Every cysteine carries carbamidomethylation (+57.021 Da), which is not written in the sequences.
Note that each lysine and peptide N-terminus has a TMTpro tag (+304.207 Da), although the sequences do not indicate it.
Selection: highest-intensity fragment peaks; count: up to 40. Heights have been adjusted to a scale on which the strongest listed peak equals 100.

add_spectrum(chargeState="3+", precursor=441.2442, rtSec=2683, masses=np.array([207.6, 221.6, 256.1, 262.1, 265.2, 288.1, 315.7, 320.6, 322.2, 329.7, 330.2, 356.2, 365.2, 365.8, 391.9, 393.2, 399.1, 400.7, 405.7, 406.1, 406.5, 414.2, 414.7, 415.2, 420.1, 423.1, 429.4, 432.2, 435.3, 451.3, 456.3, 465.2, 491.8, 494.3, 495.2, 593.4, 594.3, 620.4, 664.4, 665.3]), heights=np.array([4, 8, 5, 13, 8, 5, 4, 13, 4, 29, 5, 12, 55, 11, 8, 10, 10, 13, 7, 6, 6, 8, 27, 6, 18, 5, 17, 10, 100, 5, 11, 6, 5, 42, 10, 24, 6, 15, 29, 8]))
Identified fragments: y2 +FR (322.2) | y3 +A (393.2) | y4 +T (494.3) | y5 +V (593.4) | y6 +A (664.4) | b1++ +H (221.6) | b2++ +S (265.2) | b3++ +E (329.7) | b4++ +A (365.2) | b5++ +V (414.7) | b6++ +T (465.2) | b4-H2O++ (356.2) | b6-H2O++ (456.3) | a1 (414.2) | prec-H2O+++ (435.3) | y4 13C (495.2) | y5 13C (594.3) | y6 13C (665.3)
What it could be:
1. HSEAVTAFR: very strong, 99%
Molecular formula: C52[13C]7H93N15[15N]2O17
Monoisotopic mass: 1320.7111 Da
Share of listed intensity explained: 67%
Bonds covered: 7 of 8
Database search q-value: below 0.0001
Protein match: Putative Arylesterase-related (KY5_8008c, A0A291QNB7)
Residues: 233-241
Organism: Streptomyces formicae
Neutral mass: 1320.711 Da

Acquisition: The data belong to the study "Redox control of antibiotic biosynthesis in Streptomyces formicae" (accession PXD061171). The biological source of the sample is Streptomyces formicae. Sample details: material: whole-cell biomass; medium: SFM agar; time: 5 days growth. Digestion: trypsin. For these measurements the instrument was Orbitrap Eclipse and fragmentation was done by CID. Expect fragment mass errors of up to 0.5 m/z.